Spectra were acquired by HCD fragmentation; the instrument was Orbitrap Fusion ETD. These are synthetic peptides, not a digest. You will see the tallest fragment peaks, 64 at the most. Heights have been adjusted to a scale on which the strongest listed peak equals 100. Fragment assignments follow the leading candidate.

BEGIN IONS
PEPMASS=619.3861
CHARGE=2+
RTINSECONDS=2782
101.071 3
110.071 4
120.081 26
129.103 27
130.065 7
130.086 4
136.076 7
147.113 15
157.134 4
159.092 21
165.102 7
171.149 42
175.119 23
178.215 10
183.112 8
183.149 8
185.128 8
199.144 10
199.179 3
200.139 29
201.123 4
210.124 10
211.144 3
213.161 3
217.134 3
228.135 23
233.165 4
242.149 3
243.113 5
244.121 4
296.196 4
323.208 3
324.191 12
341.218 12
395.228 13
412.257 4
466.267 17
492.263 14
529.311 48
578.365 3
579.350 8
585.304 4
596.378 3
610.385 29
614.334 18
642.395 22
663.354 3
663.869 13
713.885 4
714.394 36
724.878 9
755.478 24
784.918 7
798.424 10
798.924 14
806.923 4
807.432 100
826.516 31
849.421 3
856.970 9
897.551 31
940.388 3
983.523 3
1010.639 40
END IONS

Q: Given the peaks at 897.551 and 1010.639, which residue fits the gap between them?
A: Measured gap 113.088 versus residue mass 113.084: a match to leucine or isoleucine (L/I).

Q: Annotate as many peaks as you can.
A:
529.31,y5
1010.64,y10
897.55,y9
826.52,y8
610.39,parent-H2O++
200.14,a2
755.48,y7
228.14,b2
175.12,y1
642.40,y6
466.27,b5-NH3
395.23,b4-NH3
341.22,b3
324.19,b3-NH3
210.12,b2-H2O
183.15,LP-CO internal
579.35,b6-NH3
183.11,VT-H2O internal
185.13,LA internal
157.13,LA-CO internal
201.12,VT internal
412.26,b4
211.14,LP internal
101.07,a1
323.21,b3-H2O
213.16,VL internal
578.37,b6-H2O
596.38,b6

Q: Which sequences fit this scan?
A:
1) QVLAALLPVTGR - confident, 99%

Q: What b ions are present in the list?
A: b2, b3, b4 and b6.

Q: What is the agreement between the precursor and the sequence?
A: With a calculated m/z of 619.3850, the error comes to +1.8 ppm.